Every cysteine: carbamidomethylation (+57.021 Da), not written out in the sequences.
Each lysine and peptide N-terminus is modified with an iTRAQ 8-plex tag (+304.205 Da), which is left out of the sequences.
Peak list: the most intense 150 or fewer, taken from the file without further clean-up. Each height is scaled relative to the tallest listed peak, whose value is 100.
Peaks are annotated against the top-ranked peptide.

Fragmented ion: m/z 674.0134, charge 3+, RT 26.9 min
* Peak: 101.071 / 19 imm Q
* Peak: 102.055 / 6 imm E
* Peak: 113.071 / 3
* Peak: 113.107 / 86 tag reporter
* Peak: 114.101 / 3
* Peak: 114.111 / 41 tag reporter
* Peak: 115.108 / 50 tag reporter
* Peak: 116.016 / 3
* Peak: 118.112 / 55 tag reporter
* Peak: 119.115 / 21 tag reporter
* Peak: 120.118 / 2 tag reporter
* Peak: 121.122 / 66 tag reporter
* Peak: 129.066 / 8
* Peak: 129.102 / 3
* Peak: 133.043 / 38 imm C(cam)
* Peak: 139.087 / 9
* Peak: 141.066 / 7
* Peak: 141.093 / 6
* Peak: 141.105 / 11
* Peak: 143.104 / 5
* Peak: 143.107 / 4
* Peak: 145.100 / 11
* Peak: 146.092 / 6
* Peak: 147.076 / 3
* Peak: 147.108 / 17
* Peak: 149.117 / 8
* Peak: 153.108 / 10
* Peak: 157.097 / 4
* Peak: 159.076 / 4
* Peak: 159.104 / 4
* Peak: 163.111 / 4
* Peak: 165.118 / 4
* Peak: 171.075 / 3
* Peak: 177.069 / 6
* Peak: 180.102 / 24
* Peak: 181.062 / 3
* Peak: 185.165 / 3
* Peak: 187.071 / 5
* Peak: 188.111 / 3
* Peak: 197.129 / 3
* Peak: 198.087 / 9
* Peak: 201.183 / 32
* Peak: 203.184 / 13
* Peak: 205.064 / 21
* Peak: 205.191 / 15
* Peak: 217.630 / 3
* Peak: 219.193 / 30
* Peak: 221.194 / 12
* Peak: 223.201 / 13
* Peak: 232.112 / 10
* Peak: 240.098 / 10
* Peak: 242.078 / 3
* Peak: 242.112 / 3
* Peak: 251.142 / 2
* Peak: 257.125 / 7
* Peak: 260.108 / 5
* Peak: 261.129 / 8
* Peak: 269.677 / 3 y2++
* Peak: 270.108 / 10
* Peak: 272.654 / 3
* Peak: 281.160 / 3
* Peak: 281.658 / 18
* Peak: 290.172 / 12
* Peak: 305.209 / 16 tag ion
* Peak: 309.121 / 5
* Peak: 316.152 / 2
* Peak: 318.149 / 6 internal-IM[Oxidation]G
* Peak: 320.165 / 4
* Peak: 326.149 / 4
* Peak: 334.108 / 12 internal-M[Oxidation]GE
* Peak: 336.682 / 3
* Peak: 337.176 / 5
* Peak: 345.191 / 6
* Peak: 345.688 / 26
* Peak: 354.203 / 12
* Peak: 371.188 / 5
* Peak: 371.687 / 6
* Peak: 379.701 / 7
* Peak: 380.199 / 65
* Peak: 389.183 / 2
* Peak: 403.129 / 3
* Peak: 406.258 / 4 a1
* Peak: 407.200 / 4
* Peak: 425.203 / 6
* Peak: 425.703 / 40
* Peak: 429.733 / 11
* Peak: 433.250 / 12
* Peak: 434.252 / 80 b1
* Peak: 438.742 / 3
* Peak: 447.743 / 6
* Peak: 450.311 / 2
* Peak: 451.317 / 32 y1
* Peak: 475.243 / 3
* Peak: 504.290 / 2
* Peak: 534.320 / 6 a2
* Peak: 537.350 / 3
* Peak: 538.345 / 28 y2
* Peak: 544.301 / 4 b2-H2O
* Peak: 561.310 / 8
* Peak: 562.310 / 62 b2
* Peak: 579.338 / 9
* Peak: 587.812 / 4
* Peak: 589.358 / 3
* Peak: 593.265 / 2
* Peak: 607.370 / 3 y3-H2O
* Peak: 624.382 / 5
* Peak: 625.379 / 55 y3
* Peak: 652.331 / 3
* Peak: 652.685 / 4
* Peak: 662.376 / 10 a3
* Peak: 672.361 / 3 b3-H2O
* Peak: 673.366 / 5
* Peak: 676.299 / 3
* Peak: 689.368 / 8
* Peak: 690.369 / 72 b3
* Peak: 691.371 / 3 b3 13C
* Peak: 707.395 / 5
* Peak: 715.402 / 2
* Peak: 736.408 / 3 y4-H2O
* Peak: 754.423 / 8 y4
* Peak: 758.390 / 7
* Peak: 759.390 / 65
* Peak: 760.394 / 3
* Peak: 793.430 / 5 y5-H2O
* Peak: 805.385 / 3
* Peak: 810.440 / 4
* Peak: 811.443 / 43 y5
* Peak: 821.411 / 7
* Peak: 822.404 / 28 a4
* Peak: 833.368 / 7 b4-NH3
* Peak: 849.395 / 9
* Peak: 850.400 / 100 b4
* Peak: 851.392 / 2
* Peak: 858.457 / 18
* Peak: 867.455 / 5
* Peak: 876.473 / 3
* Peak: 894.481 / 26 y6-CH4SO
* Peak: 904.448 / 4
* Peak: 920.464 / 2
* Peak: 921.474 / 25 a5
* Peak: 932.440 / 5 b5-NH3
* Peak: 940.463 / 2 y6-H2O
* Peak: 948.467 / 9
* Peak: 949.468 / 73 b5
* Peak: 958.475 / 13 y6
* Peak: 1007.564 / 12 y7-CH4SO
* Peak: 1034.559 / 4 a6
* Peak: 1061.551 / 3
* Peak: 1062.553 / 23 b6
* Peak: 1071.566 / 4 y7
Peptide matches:
#1 EQQCVIM[Oxidation]GESSK - 99%
Molecular formula: C69[13C]14H142N22[15N]2O29S2; Calculated mass: 2019.0226 Da; Precursor mass error: -2.1 ppm; Matched intensity: 57%; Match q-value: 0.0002; Source protein: Plasminogen (PLG, A0A452E7A0); Measured neutral mass: 2019.018 Da; Order taken from the database: none

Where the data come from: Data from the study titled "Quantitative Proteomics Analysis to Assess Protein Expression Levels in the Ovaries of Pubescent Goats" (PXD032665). Sample origin: Capra hircus. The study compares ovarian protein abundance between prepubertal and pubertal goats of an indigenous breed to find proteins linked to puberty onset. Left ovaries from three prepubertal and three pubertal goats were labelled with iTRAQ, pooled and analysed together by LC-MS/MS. Enzyme: trypsin. Spectra from Q Exactive HF.